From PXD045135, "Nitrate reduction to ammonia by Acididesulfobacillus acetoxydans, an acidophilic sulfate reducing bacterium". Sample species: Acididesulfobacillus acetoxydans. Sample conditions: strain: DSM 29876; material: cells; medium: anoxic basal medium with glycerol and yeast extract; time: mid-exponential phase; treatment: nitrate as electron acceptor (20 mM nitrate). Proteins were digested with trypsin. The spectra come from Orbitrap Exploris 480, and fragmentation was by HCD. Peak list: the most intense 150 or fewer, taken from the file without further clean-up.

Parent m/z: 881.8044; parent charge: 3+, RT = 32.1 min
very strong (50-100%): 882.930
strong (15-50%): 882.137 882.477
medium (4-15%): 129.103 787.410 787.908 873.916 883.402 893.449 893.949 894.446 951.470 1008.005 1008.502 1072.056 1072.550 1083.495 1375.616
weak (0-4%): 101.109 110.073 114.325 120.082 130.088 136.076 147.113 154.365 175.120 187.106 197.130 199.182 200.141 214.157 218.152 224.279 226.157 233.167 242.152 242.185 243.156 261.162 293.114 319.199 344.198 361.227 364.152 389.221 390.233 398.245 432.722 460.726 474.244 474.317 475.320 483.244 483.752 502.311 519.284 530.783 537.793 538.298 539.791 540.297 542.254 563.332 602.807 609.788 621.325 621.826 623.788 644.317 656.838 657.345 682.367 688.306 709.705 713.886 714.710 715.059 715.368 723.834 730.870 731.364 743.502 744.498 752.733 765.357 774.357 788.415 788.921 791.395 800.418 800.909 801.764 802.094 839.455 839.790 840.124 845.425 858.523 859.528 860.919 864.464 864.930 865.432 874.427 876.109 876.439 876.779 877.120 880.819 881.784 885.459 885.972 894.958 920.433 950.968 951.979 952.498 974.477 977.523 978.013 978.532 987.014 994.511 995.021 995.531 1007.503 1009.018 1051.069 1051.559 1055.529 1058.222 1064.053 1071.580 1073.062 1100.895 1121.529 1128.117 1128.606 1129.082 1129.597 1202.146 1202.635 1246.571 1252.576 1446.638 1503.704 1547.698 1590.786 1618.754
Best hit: GAIFLKIDPDIPSSDREPEQFLR
Confidence: 90%
Elemental formula: C119H187N31O37 | Calculated monoisotopic mass: 2642.3704 Da | Intensity explained: 19% | Bond coverage: 11 of 22 | Source protein: FemABX peptidyl transferase family profile (DEACI_0382, A0A8S0Y1P3) | Residues: 106-128 | Residues the ladder does not order: G1-I3, P9-D10, P12-D15, R16-E19, Q20-L22
Marked peaks:
imm. K	101.109
imm. F	120.082
y1	175.120
a3	214.157
b3	242.152
b3 isotope	243.156
a4	361.227
b4	389.221
b5	502.311
y8^2+	537.793
y8^2+ isotope	538.298
y4	563.332
y12^2+	730.870
y13^2+	787.410
y13^2+ isotope	787.908
y13^2+ 2nd isotope	788.415
y13^2+ 3rd isotope	788.921
b8	858.523
b8 isotope	859.528
y15^2+	893.449
y15^2+ isotope	893.949
y15^2+ 2nd isotope	894.446
y16^2+	950.968
y16^2+ isotope	951.470
y16^2+ 2nd isotope	951.979
y17^2+	1007.503